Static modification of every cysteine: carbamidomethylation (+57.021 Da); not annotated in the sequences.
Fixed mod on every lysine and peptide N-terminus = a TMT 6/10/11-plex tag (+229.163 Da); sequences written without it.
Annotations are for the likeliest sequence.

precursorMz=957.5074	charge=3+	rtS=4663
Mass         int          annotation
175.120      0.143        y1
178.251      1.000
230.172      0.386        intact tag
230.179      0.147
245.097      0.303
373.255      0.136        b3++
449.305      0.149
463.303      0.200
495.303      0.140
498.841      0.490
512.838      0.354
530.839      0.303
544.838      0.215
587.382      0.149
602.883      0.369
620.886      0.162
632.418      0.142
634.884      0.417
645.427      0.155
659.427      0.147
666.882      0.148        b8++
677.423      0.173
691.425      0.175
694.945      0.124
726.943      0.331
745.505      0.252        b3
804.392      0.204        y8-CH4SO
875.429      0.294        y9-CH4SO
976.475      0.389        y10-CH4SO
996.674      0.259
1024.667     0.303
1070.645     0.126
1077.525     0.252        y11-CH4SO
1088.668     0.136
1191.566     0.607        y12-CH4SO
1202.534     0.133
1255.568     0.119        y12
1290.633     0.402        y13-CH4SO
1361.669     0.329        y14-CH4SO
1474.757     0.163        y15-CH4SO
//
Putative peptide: SAKPM(diox)VPMIAVNTTAGTASEM(ox)TR
Chance of being right: 20%
Could also be: SAKPMVPM(diox)IAVNTTAGTASEM(ox)TR, 15%; other, 65%
Positional isomers that this scan does not fully resolve.

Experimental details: This sample is of Desulfitobacterium hafniense DCB-2 origin. Recorded for this sample: strain: DCB-2; material: cells; extract: OFF-Gel peptide fraction; fraction: 11. Peptides were produced with trypsin as the protease. Which instrument and fragmentation? Orbitrap Fusion Lumos and HCD.